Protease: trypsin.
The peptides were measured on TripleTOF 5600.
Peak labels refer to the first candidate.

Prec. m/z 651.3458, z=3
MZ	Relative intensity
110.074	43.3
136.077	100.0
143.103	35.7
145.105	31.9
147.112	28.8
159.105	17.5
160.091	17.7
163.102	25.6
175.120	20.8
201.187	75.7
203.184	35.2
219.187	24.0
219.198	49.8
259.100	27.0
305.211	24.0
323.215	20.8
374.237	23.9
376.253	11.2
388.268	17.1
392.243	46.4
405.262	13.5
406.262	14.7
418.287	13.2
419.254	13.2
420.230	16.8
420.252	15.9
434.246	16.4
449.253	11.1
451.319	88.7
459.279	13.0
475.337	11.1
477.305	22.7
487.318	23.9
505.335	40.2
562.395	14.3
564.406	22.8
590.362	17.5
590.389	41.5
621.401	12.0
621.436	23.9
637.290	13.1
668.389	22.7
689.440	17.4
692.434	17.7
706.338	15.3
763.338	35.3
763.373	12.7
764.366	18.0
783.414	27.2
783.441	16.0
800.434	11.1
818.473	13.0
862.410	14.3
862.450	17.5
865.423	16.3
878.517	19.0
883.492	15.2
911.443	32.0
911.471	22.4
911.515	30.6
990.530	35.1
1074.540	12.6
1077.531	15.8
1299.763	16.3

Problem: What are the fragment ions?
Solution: 451.319 y1 +K[iTRAQ8plex], 564.406 y2 +L, 621.436 y3 +G, 878.517 y6 +GEA, 392.243 b1 +[iTRAQ8plex]-S, 505.335 b2 +I, 668.389 b3 +Y, 783.414 b4 +D, 911.471 b5 +Q, 1074.540 b6 +Y, 487.318 b2-H2O, 136.077 imm(Y), 305.211 whole tag

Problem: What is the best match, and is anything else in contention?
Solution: [iTRAQ8plex]-SIYDQYGEAGLK[iTRAQ8plex]
Posterior probability: 99%

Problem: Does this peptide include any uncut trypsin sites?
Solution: No, none.

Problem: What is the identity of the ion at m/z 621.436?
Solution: The ion at m/z 621.436 is y3, corresponding to the last 3 residues (GLK), charge 1+.